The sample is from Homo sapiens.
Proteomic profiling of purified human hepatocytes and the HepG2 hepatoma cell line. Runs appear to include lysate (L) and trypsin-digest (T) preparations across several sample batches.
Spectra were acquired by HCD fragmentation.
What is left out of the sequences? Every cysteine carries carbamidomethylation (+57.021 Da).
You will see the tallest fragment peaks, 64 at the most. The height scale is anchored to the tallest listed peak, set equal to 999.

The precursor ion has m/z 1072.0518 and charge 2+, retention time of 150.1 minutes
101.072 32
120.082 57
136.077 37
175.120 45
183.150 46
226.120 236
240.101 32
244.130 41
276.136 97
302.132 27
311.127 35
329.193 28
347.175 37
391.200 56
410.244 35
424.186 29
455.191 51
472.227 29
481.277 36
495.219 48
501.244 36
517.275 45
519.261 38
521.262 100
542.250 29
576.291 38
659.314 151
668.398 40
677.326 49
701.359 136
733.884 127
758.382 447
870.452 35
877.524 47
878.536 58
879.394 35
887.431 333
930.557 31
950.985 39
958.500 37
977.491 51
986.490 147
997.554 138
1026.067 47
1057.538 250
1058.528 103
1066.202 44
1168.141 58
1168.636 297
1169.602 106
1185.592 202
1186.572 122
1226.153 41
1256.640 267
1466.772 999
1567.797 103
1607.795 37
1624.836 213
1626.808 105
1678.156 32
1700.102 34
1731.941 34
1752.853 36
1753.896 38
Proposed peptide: ATAFQGTPLAQAVEGPSENVR, 0.99
Monoisotopic mass: 2142.0705 Da
Error: +8.6 ppm
Bonds covered: 13 of 20
Taxon: Homo sapiens
Residues whose order the peaks leave open: A1-A3, P8-A10, P16-S17, E18-V20
Annotation: {"y1+": 175.12, "y4+": 517.28, "y6+": 701.36, "y7+": 758.38, "y8+": 887.43, "y9+": 986.49, "y10+": 1057.54, "y11+": 1185.59, "y14+": 1466.77, "y14++": 733.88, "y15+": 1567.80, "y16+": 1624.84, "b3+": 244.13, "b4+": 391.20, "b5+": 519.26, "b7+": 677.33, "b10+": 958.50, "b13+": 1256.64, "b17+": 1626.81, "y16-NH3+": 1607.80, "y19-NH3++": 977.49, "b3-H2O+": 226.12, "b5-H2O+": 501.24, "b7-H2O+": 659.31, "b9-NH3+": 870.45, "internal FQ": 276.14, "internal AFQ": 347.18, "internal PLAQ": 410.24, "internal PLAQA": 481.28, "imm. Q": 101.07, "imm. F": 120.08}